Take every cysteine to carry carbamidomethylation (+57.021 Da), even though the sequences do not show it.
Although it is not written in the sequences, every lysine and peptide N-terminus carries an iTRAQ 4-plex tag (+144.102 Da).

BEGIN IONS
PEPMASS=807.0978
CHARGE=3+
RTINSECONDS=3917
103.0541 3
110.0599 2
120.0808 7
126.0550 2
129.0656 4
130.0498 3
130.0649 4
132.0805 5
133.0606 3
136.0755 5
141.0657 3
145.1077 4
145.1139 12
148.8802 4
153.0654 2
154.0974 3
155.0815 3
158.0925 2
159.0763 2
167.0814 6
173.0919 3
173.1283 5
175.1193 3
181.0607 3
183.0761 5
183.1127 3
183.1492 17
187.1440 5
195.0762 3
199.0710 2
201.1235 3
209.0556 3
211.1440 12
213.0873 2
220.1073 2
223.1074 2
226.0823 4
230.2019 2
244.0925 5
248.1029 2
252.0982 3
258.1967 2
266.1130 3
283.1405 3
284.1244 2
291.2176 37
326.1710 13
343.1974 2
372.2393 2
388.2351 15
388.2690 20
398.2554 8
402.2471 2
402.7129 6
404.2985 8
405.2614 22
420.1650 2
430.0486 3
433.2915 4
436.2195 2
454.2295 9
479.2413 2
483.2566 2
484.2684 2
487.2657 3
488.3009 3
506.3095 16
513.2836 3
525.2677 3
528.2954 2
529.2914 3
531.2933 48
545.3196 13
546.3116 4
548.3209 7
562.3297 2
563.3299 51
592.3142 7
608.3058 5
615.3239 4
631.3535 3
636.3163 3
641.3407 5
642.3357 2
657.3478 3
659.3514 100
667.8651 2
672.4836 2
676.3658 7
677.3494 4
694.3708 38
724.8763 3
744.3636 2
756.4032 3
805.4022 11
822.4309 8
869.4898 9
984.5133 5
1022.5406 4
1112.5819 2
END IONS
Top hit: LGTDQPLDQATISLQMGTNK
Certainty: 0.99
Modifications: only the fixed ones | Chemical formula: C97[13C]6H175N27[15N]2O35S | Intensity explained: 72% | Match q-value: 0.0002 | From protein: Calponin-1 (CNN1, P51911) | Position in protein: 193-212 | Organism: Homo sapiens
Identified fragments:
659.3514	b5
563.3299	y4
531.2933	b4
694.3708	y5
291.2176	y1
405.2614	y2
388.2690	a3
183.1492	int(PL-CO)
506.3095	y3
388.2351	y2-NH3
326.1710	int(PLD)
545.3196	y4-H2O
211.1440	int(PL)
805.4022	y6-NH3
454.2295	int(DQPL)
869.4898	b7
822.4309	y6
398.2554	b3-H2O
676.3658	y5-H2O
402.7129	y6-H2O²⁺
244.0925	int(DQ)
173.1283	int(IS-CO)
641.3407	b5-H2O
984.5133	b8
1022.5406	y8
546.3116	y4-NH3
677.3494	y5-NH3
488.3009	y3-H2O
513.2836	b4-H2O
155.0815	int(AT-H2O)
201.1235	int(IS)
525.2677	int(PLDQA)
173.0919	int(AT)
756.4032	b6
631.3535	a5
183.1127	int(IS-H2O)
141.0657	int(GT-H2O)
642.3357	b5-NH3
159.0763	int(GT)
258.1967	b1
1112.5819	b9
230.2019	a1

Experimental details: Sample species: Homo sapiens. Recorded for this sample: material: brain vessel tissue; groups in itraq mix: control and three intracranial aneurysm subgroups (pooled). Protease: trypsin. Instrument: LTQ Orbitrap; fragmentation: HCD.